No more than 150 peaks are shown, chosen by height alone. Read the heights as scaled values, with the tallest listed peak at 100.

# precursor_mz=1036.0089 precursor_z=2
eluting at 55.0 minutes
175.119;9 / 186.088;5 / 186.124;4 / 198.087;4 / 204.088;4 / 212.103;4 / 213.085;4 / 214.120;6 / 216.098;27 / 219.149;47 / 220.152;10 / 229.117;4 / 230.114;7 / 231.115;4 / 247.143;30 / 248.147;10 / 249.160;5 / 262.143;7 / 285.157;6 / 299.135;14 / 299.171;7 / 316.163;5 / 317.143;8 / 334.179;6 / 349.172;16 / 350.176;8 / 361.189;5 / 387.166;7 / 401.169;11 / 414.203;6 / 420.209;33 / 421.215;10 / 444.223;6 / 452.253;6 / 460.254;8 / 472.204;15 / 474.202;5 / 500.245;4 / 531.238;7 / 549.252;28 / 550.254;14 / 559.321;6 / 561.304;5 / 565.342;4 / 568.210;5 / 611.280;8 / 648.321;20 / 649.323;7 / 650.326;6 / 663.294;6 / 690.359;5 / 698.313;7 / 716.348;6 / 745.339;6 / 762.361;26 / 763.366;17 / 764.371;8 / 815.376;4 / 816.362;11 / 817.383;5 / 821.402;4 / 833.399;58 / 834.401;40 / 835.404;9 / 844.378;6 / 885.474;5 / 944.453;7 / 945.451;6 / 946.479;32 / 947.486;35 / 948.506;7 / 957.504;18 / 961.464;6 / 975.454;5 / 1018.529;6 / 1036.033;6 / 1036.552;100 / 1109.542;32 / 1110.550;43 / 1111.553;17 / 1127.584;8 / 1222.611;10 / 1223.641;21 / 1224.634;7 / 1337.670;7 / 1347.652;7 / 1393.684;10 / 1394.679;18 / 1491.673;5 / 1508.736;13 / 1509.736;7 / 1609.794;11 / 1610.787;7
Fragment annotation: internal AN at 186.088, internal NV-CO at 186.124, internal SQ-H2O at 198.087, internal QT-H2O at 212.103, internal NV at 214.120, internal SQ at 216.098, a2 at 219.149, a2 13C at 220.152, internal N[Deamidated]L at 229.117, internal QT at 230.114, b2 at 247.143, b2 13C at 248.147, y2 at 262.143, internal ANV at 285.157, internal SQT-H2O at 299.135, internal IAN at 299.171, b3-H2O at 316.163, internal SQT at 317.143, b3 at 334.179, y3 at 349.172, y3 13C at 350.176, y4 at 420.209, y4 13C at 421.215, b4-H2O at 444.223, y5-H2O at 531.238, y5 at 549.252, y5 13C at 550.254, y6 at 648.321, y6 13C at 649.323, y6 13C2 at 650.326, b7-H2O at 716.348, y7-NH3 at 745.339, y7 at 762.361, y7 13C at 763.366, y7 13C2 at 764.371, y8-H2O at 815.376, y8-NH3 at 816.362, y8 at 833.399, y8 13C at 834.401, y8 13C2 at 835.404, b9-H2O at 944.453, b9-H2O 13C at 945.451, y9 at 946.479, y9 13C at 947.486, y10 at 1109.542, y10 13C at 1110.550, y10 13C2 at 1111.553, y11 at 1222.611, y12 at 1337.670, y13 at 1394.679, y14-NH3 at 1491.673, y14 at 1508.736, y14 13C at 1509.736, y15 at 1609.794, y15 13C at 1610.787
Suggested sequence: FVSQTNGN[Deamidated]LYIANVEASDK (moderate); FVSQTN[Deamidated]GNLYIANVEASDK (very weak)
The peaks do not settle the modification site.
Observed mass: 2070.003 Da

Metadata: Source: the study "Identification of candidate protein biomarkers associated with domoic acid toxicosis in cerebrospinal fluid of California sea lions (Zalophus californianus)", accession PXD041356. The specimen is from Zalophus californianus. Recorded for this sample: material: cerebrospinal fluid; setting: stranded animals in rehabilitation, collected post-mortem. The digesting enzyme was trypsin. Spectra from Orbitrap Fusion Lumos.